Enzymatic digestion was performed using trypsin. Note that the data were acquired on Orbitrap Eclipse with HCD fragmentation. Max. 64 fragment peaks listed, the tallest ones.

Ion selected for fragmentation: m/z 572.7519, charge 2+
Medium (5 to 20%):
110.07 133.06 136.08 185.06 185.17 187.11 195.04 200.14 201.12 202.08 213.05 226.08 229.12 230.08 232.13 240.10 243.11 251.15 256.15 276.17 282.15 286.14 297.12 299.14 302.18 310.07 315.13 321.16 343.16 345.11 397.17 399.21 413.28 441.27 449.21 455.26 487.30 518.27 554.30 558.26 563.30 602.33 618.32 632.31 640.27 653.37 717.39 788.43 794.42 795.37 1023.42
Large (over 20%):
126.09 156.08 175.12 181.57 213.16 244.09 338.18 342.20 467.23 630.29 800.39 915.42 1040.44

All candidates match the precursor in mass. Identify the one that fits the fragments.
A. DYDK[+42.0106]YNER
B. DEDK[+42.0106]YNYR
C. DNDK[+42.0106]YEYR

C, sequence DNDK[+42.0106]YEYR. A count of matched b and y ions gives 1 for A, 2 for B and 8 for C.

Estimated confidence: 0.99
Explained peaks: 126.09 -> imm(K(ac)-NH3), 136.08 -> imm(Y), 175.12 -> y1, 202.08 -> a2, 213.05 -> b2-NH3, 230.08 -> b2, 321.16 -> y2-NH3, 338.18 -> y2, 345.11 -> b3, 449.21 -> y3-H2O, 467.23 -> y3, 630.29 -> y4, 800.39 -> y5, 915.42 -> y6